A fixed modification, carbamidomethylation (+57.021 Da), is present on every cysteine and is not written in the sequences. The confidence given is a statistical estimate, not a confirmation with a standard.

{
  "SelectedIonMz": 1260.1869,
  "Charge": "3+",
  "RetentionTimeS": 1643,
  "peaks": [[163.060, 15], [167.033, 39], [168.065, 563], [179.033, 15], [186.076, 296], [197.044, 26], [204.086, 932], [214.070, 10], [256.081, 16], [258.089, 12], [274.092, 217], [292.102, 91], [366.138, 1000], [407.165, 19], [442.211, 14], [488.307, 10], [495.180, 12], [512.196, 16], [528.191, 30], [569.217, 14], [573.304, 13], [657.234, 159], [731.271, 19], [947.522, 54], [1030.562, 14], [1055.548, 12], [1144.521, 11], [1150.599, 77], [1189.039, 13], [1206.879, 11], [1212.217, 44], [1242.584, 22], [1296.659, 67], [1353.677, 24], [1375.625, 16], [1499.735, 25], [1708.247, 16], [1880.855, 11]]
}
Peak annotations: y4 at 488.307; b5 at 573.304; b4-H2O at 442.211; ox HexNAc-2H2O at 168.065; ox HexNAc-H2O at 186.076; ox HexNAc at 204.086; ox NeuAc-H2O at 274.092; ox NeuAc at 292.102; ox HexHexNAc at 366.138; ox HexHexNAcFuc at 512.196; ox Hex2HexNAc at 528.191; ox HexHexNAcNeuAc at 657.234; Y0 at 947.522; Y1 at 1150.599; Y1+Fuc at 1296.659; Y2 at 1353.677; Y2+Fuc at 1499.735
Best match: N[+2831.0259]MTLLVEK, 0.90
PTMs: an N-glycan of composition HexNAc7Hex6Fuc1NeuAc1 on N1; Elemental formula: C150H252N18O90S; Theoretical neutral mass: 3777.5416 Da; Precursor error: -0.7 ppm; Intensity explained: 91%; Bonds covered: 2 of 7; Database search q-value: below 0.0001

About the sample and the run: Digestion was done with trypsin. Fragmentation | HCD.